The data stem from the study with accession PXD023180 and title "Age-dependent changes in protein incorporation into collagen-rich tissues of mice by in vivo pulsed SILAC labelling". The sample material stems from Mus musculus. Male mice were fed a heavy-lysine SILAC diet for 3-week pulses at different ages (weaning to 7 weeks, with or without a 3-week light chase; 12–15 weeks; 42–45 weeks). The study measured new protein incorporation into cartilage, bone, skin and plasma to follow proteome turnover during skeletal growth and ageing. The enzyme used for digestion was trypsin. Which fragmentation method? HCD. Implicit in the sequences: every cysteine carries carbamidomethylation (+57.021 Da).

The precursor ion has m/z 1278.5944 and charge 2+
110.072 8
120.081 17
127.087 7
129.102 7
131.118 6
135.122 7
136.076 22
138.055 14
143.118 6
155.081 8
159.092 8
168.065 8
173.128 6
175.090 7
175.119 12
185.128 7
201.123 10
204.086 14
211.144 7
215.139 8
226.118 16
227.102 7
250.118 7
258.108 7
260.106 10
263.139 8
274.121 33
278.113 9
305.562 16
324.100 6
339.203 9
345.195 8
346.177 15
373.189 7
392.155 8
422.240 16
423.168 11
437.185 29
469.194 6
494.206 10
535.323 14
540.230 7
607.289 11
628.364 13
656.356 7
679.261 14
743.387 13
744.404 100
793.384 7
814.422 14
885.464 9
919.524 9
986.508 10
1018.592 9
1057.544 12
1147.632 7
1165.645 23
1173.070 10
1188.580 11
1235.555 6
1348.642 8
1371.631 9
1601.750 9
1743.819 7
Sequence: LCYVALDFEQEMATAASSSSLEK(+6) (prob. 90%)
Modifications: a heavy SILAC label on K23; Theoretical neutral mass: 2555.1867 Da; Error: -4.9 ppm; Bond coverage: 10 of 22; Residues whose order the peaks leave open: L1-C2, V4-A5, L6-E11, S18-K23
Peak identities: 120.081: immonium F | 135.122: y1-H2O | 136.076: immonium Y | 274.121: b2 | 423.168: int(CYV) | 437.185: b3 | 494.206: int(CYVA) | 607.289: b5 | 656.356: y6 | 743.387: y7 | 814.422: y8 | 885.464: y9 | 986.508: y10 | 1057.544: y11 | 1188.580: y12